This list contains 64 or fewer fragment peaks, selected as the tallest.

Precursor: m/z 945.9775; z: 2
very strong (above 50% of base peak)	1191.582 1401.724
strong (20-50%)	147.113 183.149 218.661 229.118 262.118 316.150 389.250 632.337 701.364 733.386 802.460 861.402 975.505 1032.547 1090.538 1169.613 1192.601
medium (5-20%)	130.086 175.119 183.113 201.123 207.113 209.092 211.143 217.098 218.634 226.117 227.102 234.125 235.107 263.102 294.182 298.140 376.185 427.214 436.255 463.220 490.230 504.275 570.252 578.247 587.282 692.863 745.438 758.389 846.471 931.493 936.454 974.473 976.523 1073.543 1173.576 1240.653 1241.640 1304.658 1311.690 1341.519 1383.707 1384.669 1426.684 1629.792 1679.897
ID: LDFNPLTDELTGADGK(cam)K - 75%
Matched peaks: y13 1401.724; y11 1191.582; y13(2+) 701.364; y7 733.386; y10 1090.538; y3 389.250; int(FN) 262.118; y9 975.505; y1 147.113; b2 229.118; y6 632.337; int(PL-CO) 183.149; y8 846.471; int(DF-CO) 235.107; y12 1304.658; b3 376.185; b4 490.230; y4 504.275; y1-NH3 130.086; b5 587.282; int(DF) 263.102; y13-H2O 1383.707; y13-NH3(2+) 692.863; int(FN-CO) 234.125; b5-NH3 570.252; y11-H2O 1173.576; a2 201.123; y14(2+) 758.389; int(PL) 211.143

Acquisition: Material from Drosophila melanogaster was analysed. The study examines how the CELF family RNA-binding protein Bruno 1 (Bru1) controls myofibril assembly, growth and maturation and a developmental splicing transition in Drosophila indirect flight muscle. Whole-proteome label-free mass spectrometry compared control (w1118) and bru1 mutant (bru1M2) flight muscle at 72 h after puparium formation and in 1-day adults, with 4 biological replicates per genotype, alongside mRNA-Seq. Sample conditions: material: flight muscle. Digestion protease: trypsin. The measurements used Q Exactive HF as the mass spectrometer and HCD for fragmentation.